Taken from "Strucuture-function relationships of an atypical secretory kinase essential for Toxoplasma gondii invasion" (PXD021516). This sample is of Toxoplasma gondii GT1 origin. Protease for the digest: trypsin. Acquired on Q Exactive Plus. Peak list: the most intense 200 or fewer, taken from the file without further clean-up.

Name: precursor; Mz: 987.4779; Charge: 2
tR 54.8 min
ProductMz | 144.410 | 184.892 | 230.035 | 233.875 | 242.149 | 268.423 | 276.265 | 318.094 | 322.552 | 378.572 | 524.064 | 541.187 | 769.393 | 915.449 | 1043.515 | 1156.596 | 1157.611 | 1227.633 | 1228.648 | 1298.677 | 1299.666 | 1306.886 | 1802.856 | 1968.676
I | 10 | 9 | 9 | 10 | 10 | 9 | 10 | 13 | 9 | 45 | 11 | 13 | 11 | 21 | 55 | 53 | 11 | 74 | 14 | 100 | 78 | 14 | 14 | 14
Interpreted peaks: {"242.149": "internal-LQ", "318.094": "internal-SDD", "769.393": "y6-NH3", "915.449": "y7", "1043.515": "y8", "1156.596": "y9", "1227.633": "y10", "1298.677": "y11"}
Putative peptide: TASDDSVAALQEFTSLYR
Chance of being right: 0.90
Modified residues: none
Calculated monoisotopic mass: 1972.9378 Da
Mass error: +1.7 ppm
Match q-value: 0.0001
From protein: PH domain-containing protein (TGGT1_294630, S7VXH6)
Position in protein: 415-432
Precursor neutral mass: 1972.941 Da
Order taken from the database: T1-V7, E12-R18